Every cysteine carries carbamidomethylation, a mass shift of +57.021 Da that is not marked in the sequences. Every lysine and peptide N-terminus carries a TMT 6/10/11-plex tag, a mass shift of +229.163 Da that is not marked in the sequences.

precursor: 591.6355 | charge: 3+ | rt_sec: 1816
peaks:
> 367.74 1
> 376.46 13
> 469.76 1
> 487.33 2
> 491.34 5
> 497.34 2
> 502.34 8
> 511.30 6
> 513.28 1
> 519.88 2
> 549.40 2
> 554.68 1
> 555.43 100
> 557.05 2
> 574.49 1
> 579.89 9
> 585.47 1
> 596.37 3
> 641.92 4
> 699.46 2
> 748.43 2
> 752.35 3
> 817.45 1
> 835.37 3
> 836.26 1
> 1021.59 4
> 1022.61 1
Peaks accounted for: 376.46 is y1 +K; 491.34 is y2 +D; 752.35 is y4 +CT; 748.43 is b4; 835.37 is b5 +S; 1021.59 is b6 +W; 511.30 is b6^2+; 641.92 is b8^2+ +CT; 502.34 is b6-18^2+; 836.26 is b5 isotope; 1022.61 is b6 isotope
Top hit: ELFESWCTDK
Match probability: 99%
Chemical formula: C74[13C]8H123N15[15N]2O24S
Monoisotopic mass: 1771.8857 Da
Mass error: -0.6 ppm
Backbone bonds with an ion: 5 of 9
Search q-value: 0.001
Protein: Cleavage and polyadenylation specificity factor subunit 3 (CPSF3, Q9UKF6)
Species: Homo sapiens

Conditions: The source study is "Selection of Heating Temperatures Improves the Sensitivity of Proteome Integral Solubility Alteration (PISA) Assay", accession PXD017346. This sample is of Homo sapiens origin. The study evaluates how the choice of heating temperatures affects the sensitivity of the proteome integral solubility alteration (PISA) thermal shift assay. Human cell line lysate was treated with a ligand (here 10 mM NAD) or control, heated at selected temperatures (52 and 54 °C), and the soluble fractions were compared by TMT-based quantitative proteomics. Sample details: material: cell line lysate. Enzymatic digestion was performed using trypsin. The mass spectrometer used was Orbitrap Fusion, with CID as the fragmentation method. Fragment tolerance: 0.5 m/z.